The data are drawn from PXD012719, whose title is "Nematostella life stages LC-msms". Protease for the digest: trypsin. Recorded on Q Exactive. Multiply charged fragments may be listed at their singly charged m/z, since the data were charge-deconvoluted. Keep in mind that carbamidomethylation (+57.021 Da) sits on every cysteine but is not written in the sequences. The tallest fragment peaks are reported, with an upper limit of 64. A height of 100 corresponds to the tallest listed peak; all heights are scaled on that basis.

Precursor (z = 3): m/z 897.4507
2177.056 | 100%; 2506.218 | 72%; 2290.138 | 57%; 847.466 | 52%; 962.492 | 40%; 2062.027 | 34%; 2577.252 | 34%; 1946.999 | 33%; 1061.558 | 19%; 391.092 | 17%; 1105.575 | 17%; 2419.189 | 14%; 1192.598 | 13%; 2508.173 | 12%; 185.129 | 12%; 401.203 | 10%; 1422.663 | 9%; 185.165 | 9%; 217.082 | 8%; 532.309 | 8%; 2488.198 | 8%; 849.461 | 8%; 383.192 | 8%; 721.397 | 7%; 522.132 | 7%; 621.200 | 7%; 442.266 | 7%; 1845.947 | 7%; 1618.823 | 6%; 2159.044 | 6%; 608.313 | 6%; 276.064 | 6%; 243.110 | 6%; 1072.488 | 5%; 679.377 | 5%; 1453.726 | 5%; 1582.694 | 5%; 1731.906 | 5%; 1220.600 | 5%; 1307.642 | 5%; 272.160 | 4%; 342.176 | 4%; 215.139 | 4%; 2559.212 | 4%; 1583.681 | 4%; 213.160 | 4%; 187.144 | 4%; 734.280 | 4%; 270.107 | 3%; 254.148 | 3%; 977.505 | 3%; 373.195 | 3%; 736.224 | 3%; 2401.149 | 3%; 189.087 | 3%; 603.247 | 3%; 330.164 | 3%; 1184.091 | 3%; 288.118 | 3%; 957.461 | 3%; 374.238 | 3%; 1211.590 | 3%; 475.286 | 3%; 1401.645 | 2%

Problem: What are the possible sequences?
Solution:
  IASEIDDTNIRLEDQQQINTFAR, near certain, 99%

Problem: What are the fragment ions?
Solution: b2 185.129; int(SE-CO) 189.087; int(SE) 217.082; b3-H2O 254.148; int(ASE-H2O) 270.107; b3 272.160; int(ASE) 288.118; int(SEI) 330.164; b4-H2O 383.192; b4 401.203; y5 608.313; y6 721.397; y7 849.461; y8 977.505; y9 1105.575; b11-NH3 1211.590; y10 1220.600; b13-NH3 1453.726; y13 1618.823; y14 1731.906; y15 1845.947; y16 1946.999; y17 2062.027; y18-H2O 2159.044; y18 2177.056; y19 2290.138; y20-H2O 2401.149; y20 2419.189; y21-H2O 2488.198; y21 2506.218; y22-H2O 2559.212; y22 2577.252

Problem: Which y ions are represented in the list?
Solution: y5, y6, y7, y8, y9, y10, y13, y14, y15, y16, y17, y18, y19, y20, y21 and y22.

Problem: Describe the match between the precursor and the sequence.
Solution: Against the calculated m/z of 897.4509, the error is -0.2 ppm.

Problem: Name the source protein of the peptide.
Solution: Prefoldin subunit 4 (NEMVEDRAFT_v1g174565, A7SUS0), residues 8 to 30.

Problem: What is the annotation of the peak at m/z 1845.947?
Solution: m/z: 1845.947 | Ion: y15 | Description: the last 15 residues (NIRLEDQQQINTFAR), charge 1+